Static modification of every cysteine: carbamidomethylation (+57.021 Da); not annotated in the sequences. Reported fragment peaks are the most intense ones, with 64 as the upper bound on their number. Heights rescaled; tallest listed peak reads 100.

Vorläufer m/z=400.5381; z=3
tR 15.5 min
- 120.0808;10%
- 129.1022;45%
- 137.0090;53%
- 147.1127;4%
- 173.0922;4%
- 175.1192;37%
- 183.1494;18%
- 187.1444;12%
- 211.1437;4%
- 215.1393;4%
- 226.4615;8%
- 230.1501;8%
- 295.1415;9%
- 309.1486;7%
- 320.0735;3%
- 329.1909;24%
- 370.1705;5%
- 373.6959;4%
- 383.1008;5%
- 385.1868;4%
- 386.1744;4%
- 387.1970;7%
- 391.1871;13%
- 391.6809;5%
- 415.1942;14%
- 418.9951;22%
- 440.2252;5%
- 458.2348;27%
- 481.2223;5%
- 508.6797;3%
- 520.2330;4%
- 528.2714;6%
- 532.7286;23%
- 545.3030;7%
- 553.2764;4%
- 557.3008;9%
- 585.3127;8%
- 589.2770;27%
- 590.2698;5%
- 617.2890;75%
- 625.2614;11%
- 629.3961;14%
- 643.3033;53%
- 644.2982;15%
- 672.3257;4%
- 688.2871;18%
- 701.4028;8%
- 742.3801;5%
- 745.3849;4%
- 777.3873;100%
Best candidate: REELDVEGPR
ID confidence: 99%
Alternative assignments: n/a
Monoisotopic mass: 1198.5942 Da
Mass error: -1.5 ppm
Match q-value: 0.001
Observed mass: 1198.592 Da
Residues whose order the peaks leave open: R1-E3, G8-P9
Peak identities:
y1	175.1192
y3	329.1909
a3	387.1970
b3	415.1942
y4-H2O	440.2252
y4	458.2348
b4	528.2714
y5	557.3008
b5	643.3033
y6	672.3257
b6	742.3801

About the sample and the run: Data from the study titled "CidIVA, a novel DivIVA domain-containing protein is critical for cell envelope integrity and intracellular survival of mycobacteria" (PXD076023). Sample details: organism: Mycobacterium smegmatis; material: cell lysate immunoprecipitate; treatment: anti-FLAG pull-down; time: 12 h growth. Digest: trypsin. Instrument and fragmentation method: orbitrap, HCD.